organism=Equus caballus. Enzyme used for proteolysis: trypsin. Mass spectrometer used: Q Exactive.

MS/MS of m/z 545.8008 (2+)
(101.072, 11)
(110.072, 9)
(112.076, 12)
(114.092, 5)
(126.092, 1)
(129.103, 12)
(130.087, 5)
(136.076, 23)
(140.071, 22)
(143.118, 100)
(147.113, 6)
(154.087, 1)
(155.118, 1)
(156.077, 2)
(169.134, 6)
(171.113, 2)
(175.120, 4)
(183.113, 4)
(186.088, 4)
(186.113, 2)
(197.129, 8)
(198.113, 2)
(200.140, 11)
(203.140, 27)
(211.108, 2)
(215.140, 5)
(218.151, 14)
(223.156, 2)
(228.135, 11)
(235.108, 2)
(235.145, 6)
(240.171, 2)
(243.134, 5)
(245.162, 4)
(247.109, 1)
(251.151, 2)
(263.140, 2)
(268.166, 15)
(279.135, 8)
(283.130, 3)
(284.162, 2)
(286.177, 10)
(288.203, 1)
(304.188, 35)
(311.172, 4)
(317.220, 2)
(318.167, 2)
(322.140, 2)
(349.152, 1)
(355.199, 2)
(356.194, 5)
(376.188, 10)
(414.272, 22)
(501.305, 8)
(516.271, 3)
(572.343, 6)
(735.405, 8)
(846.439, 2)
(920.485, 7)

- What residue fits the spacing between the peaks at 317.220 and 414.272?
  gap=97.052; residue=proline (P); residue mass=97.053

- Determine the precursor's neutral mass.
  The value is 1089.587 Da, the product of (m/z − 1.00728) and 2.

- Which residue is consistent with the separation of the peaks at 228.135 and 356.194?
  It works out to 128.059, which fits glutamine (Q) (residue mass 128.059).

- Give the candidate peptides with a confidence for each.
  [Carbamidomethyl]-LGQYASPVAK, 0.85

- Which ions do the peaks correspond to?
  y1	147.113
y2	218.151
y3	317.220
y4	414.272
y5	501.305
y6	572.343
y7	735.405
y9	920.485
b1	171.113
b2	228.135
b3	356.194
y1-H2O	129.103
y1-NH3	130.087
y8-NH3	846.439
a1	143.118
a2	200.140
internal PV-CO	169.134
internal GQ	186.088
internal PV	197.129
internal YA	235.108
internal PVA	268.166
internal SPV	284.162
internal YAS	322.140
internal GQY	349.152
internal ASPV	355.199
immonium Q	101.072
immonium Y	136.076

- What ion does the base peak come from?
  The identity of the m/z 143.118 peak is a1: the first residue (L), charge 1+, minus CO.